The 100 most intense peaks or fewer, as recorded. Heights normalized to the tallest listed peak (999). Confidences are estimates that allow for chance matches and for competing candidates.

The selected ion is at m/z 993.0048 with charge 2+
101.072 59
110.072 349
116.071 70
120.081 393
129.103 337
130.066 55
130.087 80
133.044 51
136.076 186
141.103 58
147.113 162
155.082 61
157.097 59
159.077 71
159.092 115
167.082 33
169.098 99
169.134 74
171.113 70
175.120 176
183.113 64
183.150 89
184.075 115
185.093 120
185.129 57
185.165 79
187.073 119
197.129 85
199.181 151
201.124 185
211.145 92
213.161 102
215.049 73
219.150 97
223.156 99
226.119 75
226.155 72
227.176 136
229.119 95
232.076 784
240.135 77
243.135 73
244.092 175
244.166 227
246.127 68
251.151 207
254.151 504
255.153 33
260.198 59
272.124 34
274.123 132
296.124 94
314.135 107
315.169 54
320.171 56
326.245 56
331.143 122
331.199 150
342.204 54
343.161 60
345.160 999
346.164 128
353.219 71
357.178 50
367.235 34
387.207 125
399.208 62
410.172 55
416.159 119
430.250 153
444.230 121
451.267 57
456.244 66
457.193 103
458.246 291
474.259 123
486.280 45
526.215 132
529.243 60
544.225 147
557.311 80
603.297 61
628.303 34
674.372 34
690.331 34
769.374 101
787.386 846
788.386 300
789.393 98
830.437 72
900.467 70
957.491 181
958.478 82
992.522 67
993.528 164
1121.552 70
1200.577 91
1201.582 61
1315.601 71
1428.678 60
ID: AC(+57.02)LIVIDGWGIPSEE(+14.02)SPK (0.90)
Modified residues: carbamidomethylation on C2 and methylation on E15
Theoretical neutral mass: 1983.9976 Da
Precursor mass error: -1.3 ppm
Cleavages seen: 15 of 17
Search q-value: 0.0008
Protein: 2,3-bisphosphoglycerate-independent phosphoglycerate mutase (emp-6, Q7S5B2)
Position in protein: 7-24
Fragment matches:
- 147.113: y1
- 244.166: y2
- 331.199: y3
- 474.259: y4
- 603.297: y5
- 690.331: y6
- 787.386: y7
- 900.467: y8
- 957.491: y9
- 1200.577: y11
- 1315.601: y12
- 232.076: b2
- 345.160: b3
- 458.246: b4
- 557.311: b5
- 129.103: y1-18
- 130.087: y1-17
- 226.155: y2-18
- 456.244: y4-18
- 769.374: y7-18
- 430.250: a4
- 296.124: int(PSE-18)
- 314.135: int(PSE)
- 326.245: int(LIV)
- 387.207: int(C(+57.02)LI)
- 416.159: int(DGWG)
- 457.193: int(PSEE(+14.02))
- 544.225: int(PSEE(+14.02)S)
- 133.044: imm. C(cam)
- 159.092: imm. W
- 346.164: b3 isotope
- 788.386: y7 isotope
- 789.393: y7 2nd isotope
- 1201.582: y11 isotope

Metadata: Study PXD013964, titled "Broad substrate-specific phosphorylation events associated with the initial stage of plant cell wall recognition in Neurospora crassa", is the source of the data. The sample was obtained from Neurospora crassa. Sample conditions: strain: FGSC 2489; genotype: wild type; medium: Vogel's salts, pre-grown on 2% sucrose; treatment: cellobiose; dose: 0.5%; time: 2 minute. Proteins were cut into peptides with trypsin. Instrument: Q Exactive.